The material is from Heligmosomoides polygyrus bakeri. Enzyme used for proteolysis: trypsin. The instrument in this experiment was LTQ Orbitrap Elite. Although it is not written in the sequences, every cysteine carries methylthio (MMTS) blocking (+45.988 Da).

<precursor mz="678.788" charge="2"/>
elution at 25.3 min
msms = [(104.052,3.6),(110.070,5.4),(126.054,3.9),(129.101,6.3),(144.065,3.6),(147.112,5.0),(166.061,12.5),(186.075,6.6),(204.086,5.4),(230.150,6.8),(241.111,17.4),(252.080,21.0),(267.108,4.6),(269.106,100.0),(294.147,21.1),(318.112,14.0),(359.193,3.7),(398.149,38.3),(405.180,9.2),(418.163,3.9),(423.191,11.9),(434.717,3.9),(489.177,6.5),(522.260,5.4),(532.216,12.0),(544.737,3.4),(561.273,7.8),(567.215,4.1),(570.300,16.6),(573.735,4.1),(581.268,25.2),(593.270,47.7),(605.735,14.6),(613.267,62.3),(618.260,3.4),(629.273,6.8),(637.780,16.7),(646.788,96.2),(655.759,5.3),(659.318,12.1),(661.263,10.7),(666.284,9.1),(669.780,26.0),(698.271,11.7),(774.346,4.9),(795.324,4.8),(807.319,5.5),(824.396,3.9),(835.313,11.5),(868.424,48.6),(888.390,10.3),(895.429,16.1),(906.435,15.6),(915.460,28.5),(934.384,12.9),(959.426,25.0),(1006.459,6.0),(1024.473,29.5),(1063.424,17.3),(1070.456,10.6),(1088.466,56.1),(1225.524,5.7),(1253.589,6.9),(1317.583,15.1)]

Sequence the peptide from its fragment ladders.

Precursor m/z 678.788 at 2+ works out to 1355.561 Da neutral mass.

y ladder as read from the C-terminus, with water plus a proton (19.018) as the base:
y1 147.112: +128.094 = K
y2 294.147: +147.035 = M(+15.99)
y3 423.191: +129.044 = E
y4 522.260: +99.069 = V
y5 659.318: +137.058 = H
y6 774.346: +115.028 = D
y7 888.390: +114.044 = N
y8 959.426: +71.036 = A
y9 1088.466: +129.040 = E
y10 1225.524: +137.058 = H
Step from the last y ion to MH+: 131.04 = M

b series, N-terminal end first, starting from the mass of a proton (1.007):
b2 269.106: +268.099 = a gap (could be H + M, in either order)
b3 398.149: +129.043 = E
b 835.313: +437.164 = a gap of unknown composition
b 934.384: +99.071 = V
b 1063.424: +129.040 = E
Whole peptide (MH+, less water) minus the last b ion: 275.13 = a gap (could be F + Q, or K + M(+15.99), in either order)

Sequence matched: MHEANDHVEM(ox)K (theoretical mass 1355.560 Da).

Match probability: 99%
Fragment matches:
  269.106 b2
  646.788 precursor-CH4SO^2
  613.267 y10^2
  1088.466 y9
  398.149 b3
  1024.473 y9-CH4SO
  669.780 precursor-H2O^2
  581.268 y10-CH4SO^2
  959.426 y8
  294.147 y2
  241.111 a2
  1063.424 b9
  895.429 y8-CH4SO
  605.735 b10^2
  934.384 b8
  659.318 y5
  532.216 b9^2
  423.191 y3
  835.313 b7
  1070.456 y9-H2O
  888.390 y7
  405.180 y3-H2O
  230.150 y2-CH4SO
  129.101 y1-H2O
  1225.524 y10
  807.319 a7
  110.070 imm(H)
  522.260 y4
  147.112 y1
  774.346 y6
  267.108 HE internal
  418.163 b7^2
  359.193 y3-CH4SO
  104.052 imm(M)
  544.737 y9^2